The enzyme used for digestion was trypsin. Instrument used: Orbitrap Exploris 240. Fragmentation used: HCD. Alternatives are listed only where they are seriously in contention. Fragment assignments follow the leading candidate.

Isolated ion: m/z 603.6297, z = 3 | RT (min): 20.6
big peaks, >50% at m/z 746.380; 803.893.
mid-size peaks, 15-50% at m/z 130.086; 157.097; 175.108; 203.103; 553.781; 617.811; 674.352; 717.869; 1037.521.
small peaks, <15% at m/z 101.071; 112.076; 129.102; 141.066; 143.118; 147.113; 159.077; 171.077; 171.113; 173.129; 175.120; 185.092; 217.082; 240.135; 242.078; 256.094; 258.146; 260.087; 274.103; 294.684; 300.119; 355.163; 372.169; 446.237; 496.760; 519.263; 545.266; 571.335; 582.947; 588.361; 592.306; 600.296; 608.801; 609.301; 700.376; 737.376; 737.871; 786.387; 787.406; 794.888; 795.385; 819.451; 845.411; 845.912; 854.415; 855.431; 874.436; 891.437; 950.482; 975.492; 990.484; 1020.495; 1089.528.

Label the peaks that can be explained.
175.120 y_1+ +R; 588.361 y_5+; 294.684 y_5++; 446.237 y_8++ +SSE; 496.760 y_9++ +T; 553.781 y_10++ +N; 617.811 y_11++ +Q; 674.352 y_12++ +L; 717.869 y_13++ +S; 746.380 y_14++ +G; 803.893 y_15++ +D; 854.415 y_16++ +T; 203.103 b_2+ +TT; 571.335 y_5-NH3+; 700.376 y_6-NH3+; 787.406 y_7-NH3+; 874.436 y_8-NH3+; 975.492 y_9-NH3+; 1089.528 y_10-NH3+; 545.266 y_10-NH3++; 608.801 y_11-H2O++; 609.301 y_11-NH3++; 737.376 y_14-H2O++; 737.871 y_14-NH3++; 794.888 y_15-H2O++; 795.385 y_15-NH3++; 845.411 y_16-H2O++; 185.092 b_2-H2O+; 300.119 b_3-H2O+; 175.108 a_2+; 217.082 internal TD; 240.135 internal GSL-H2O; 242.078 internal DGS-H2O; 256.094 internal TDG-H2O; 258.146 internal GSL; 260.087 internal DGS; 274.103 internal TDG; 101.071 immonium Q; 845.912 y_16-H2O++ M+1

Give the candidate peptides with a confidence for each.
TTDGSLQNTSSEGSRLR 0.99

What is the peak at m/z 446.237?
Peak at m/z 446.237, assigned y_8++: the last 8 residues (SSEGSRLR), charge 2+.

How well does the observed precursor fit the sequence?
The error is +0.7 ppm relative to the theoretical m/z of 603.6293.

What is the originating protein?
Isoform 1 of Fragile X messenger ribonucleoprotein 1 (FMR1, Q06787-2), residues 552 to 568.